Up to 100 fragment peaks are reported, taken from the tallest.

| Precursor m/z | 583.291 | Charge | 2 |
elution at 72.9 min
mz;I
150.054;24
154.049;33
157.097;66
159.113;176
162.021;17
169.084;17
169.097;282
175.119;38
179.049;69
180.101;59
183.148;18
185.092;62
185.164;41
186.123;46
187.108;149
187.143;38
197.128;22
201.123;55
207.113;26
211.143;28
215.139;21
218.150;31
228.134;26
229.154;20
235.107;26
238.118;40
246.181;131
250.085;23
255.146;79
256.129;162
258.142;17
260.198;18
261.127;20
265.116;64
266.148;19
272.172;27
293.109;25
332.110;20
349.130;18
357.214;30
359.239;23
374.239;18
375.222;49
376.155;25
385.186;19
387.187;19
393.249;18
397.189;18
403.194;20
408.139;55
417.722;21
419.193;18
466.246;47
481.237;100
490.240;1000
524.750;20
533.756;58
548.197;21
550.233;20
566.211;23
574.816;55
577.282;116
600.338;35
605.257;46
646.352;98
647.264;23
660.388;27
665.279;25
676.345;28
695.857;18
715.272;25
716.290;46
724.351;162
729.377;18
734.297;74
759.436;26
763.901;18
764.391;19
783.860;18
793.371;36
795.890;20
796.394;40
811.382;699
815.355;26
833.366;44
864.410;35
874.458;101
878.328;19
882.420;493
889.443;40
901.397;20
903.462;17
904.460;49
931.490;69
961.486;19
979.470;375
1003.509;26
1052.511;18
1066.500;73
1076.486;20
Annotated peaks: {"y2 +VK": 246.18, "y3 +E": 375.22, "y5 +SD": 577.28, "y6 +F": 724.35, "y7 +S": 811.38, "y8 +A": 882.42, "y9 +P": 979.47, "y9(2+)": 490.24, "y10 +S": 1066.50, "y10(2+)": 533.76, "b2 +VS": 187.11, "y2-NH3": 229.15, "y3-H2O": 357.21, "y7-H2O": 793.37, "y7-H2O(2+)": 397.19, "y8-H2O": 864.41, "y9-H2O(2+)": 481.24, "y10-H2O(2+)": 524.75, "b2-H2O": 169.10, "b3-H2O": 266.15, "a2": 159.11, "int. SP-CO": 157.10, "int. SP": 185.09, "int. SF-CO": 207.11, "int. SF": 235.11, "int. SPA-H2O": 238.12, "int. SPA": 256.13, "int. SDE": 332.11, "int. PASF": 403.19, "int. PASFSD": 605.26}
Assignment: VSPASFSDEVK (0.99)
Modified residues: none
Formula: C51H80N12O19
Calculated monoisotopic mass: 1164.5663 Da
Share of listed intensity explained: 66%
Species: Aquifex aeolicus
Cleavage: one end was not made by the enzyme
Order taken from the database: S7-D8, V10-K11

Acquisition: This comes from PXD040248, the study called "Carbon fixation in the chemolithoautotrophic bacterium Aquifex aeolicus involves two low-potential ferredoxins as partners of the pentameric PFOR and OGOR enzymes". Biological source: Aquifex aeolicus. Conditions of this sample: strain: VF5; material: cells; medium: SME mineral medium with thiosulfate under H2/CO2; time: late exponential phase; extract: total protein extract (5% SDS), S-Trap digestion. Proteins were subjected to digestion with trypsin. Mass spectrometer: Q Exactive. Fragmentation method: HCD.